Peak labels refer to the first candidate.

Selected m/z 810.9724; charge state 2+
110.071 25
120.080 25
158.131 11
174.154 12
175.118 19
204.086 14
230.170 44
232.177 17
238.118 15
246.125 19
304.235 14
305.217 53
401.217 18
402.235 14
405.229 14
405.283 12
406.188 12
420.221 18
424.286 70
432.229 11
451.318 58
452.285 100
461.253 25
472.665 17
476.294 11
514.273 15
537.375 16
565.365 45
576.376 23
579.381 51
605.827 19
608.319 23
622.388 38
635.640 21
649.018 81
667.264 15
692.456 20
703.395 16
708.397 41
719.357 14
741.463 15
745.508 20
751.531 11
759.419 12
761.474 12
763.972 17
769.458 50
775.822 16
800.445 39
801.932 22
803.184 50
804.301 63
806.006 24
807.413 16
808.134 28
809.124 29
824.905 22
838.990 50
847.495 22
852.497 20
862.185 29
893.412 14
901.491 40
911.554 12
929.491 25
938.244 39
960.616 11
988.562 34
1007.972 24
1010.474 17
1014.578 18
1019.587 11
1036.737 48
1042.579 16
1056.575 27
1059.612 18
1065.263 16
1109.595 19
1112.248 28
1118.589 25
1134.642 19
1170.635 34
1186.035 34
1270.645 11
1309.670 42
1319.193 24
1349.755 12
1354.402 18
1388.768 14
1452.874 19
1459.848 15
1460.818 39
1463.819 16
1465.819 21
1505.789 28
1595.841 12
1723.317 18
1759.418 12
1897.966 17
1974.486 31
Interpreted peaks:
- y1 +K[TMTpro], 451.32
- y2 +Q, 579.38
- y3 +I, 692.46
- y4 +C[Carbamidomethyl], 852.50
- y6 +GF, 1056.58
- b1 +[TMTpro]-F, 452.29
- b2 +I, 565.37
- b3 +G, 622.39
- b4 +F, 769.46
- b5 +C[Carbamidomethyl], 929.49
- b6 +I, 1042.58
- b7 +Q, 1170.64
- a1, 424.29
- a2, 537.38
- a4, 741.46
- a5, 901.49
- a6, 1014.58
- Imm-F, 120.08
- tag ion, 305.22
ID: [TMTpro]-FIGFC[Carbamidomethyl]IQK[TMTpro]
ID confidence: 99%
Modified residues: a TMTpro tag on the N-terminus, carbamidomethylation on C5 and a TMTpro tag on K8; Precursor mass error: -3.2 ppm; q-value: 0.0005; From protein: UDP-N-acetylhexosamine pyrophosphorylase (UAP1, Q16222); Location: 264-271; Precursor neutral mass: 1619.930 Da; Stretches of unproven order: none

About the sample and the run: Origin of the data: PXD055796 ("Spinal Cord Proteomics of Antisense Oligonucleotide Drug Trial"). The sample was obtained from Homo sapiens. Experimental condition: run type: fraction series; material: spinal cord tissue; extract: high-pH reversed-phase peptide fraction; fraction: 49. Peptides were generated by digestion with trypsin. Fragmentation by HCD; spectra measured on Orbitrap Astral.